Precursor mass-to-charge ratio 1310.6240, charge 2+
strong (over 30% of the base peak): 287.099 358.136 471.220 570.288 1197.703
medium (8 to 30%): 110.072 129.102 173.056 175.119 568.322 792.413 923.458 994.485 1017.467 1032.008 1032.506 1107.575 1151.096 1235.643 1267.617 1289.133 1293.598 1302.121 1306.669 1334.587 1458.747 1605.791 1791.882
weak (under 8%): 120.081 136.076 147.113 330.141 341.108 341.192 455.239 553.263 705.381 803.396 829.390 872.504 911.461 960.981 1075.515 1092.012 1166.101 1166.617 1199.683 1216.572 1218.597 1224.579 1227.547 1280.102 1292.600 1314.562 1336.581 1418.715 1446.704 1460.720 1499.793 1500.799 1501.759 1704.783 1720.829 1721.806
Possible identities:
#1 [+43.0058]-ENALVQMADGNQAQLAMSHLNGHK, firm
Error: +2.0 ppm; Intensity explained: 64%; Bonds covered: 19 of 23; Species: Homo sapiens; Precursor neutral mass: 2619.233 Da
Labelled peaks: 147.113 = y1; 341.192 = y3; 455.239 = y4; 568.322 = y5; 705.381 = y6; 792.413 = y7; 923.458 = y8; 994.485 = y9; 1107.575 = y10; 1235.643 = y11; 1306.669 = y12; 1605.791 = y15; 803.396 = y15++; 1720.829 = y16; 1791.882 = y17; 1075.515 = y20++; 173.056 = b1; 287.099 = b2; 358.136 = b3; 471.220 = b4; 570.288 = b5; 829.390 = b7; 1314.562 = b12; 129.102 = y1-H2O; 1218.597 = y11-NH3; 1017.467 = y19-NH3++; 341.108 = b3-NH3; 553.263 = b5-NH3; 330.141 = a3; 1302.121 = precursor-NH3++; 110.072 = immonium H

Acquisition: Sample species: Homo sapiens. Recorded for this sample: material: cell line; strain: SNU119. Protein digestion was performed with trypsin. Tandem mass spectra were obtained by HCD.